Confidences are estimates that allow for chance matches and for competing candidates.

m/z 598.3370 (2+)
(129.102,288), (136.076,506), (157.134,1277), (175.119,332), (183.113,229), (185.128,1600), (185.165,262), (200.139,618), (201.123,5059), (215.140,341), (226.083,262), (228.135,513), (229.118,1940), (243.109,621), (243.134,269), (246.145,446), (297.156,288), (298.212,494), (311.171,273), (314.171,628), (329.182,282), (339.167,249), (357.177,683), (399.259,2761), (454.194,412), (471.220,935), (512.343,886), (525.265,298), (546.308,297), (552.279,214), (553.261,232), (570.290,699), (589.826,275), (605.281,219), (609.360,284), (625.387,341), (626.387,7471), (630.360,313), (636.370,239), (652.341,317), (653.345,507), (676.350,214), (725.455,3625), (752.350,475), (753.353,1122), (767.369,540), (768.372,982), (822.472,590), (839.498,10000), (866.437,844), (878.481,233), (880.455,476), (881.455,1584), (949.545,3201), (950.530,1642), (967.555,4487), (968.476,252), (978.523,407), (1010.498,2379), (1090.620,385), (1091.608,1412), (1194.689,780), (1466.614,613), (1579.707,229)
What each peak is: 185.128: y1; 298.212: y2; 399.259: y3; 512.343: y4; 626.387: y5; 725.455: y6; 839.498: y7; 967.555: y8; 229.118: b2; 357.177: b3; 471.220: b4; 570.290: b5; 609.360: y5-17; 822.472: y7-17; 949.545: y8-18; 950.530: y8-17; 339.167: b3-18; 454.194: b4-17; 552.279: b5-18; 553.261: b5-17; 880.455: b8-18; 201.123: a2; 329.182: a3; 589.826: precursor-17^2; 200.139: int(NI-28); 215.140: int(IT); 228.135: int(NI); 243.109: int(QN)
Hits:
- DLQNVNITLR(+10): confident
Monoisotopic mass: 1194.6596 Da; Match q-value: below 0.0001; From protein: Prohibitin 1 (PHB1, P35232); Observed mass: 1194.659 Da; Order not shown by the fragments: D1-L2

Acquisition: organism=Homo sapiens. Jurkat-PD-1-OST cells mixed with SILAC heavy (Lys8/Arg10) Raji cells plus SEE, lysed in n-dodecyl-β-maltoside, Strep-Tactin affinity purification, trypsin digestion; Orbitrap Fusion Lumos HCD data-dependent acquisition. The proteins underwent trypsin digestion. Spectra from Orbitrap Fusion Lumos. Note that fragments of known charge are reported as if singly charged.